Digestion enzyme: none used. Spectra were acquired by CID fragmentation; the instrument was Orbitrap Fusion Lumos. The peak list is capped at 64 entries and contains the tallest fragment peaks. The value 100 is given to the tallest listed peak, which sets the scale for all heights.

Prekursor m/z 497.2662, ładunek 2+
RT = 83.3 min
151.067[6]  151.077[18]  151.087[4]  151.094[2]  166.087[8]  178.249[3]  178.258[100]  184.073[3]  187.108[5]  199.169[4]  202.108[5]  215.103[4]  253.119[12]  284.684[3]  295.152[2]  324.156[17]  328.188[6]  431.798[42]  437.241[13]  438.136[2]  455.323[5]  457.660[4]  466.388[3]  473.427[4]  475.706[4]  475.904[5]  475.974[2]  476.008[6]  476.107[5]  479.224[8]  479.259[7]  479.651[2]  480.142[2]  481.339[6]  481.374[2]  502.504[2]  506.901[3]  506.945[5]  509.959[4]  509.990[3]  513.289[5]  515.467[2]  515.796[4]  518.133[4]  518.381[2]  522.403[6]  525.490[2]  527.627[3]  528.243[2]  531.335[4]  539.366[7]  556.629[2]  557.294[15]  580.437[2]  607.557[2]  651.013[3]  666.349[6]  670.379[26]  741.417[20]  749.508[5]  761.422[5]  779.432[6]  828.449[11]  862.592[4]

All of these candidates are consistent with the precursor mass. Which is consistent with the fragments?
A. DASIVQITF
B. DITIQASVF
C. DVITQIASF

C. Ion types: b and y; matched: 2 for A, 2 for B and 12 for C.

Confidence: near certain, 99%
Annotation:
166.09  y1
187.11  a2
215.10  b2
253.12  y2
324.16  y3
328.19  b3
437.24  y4
557.29  b5
666.35  y6
670.38  b6
741.42  b7
761.42  y7-H2O
779.43  y7
828.45  b8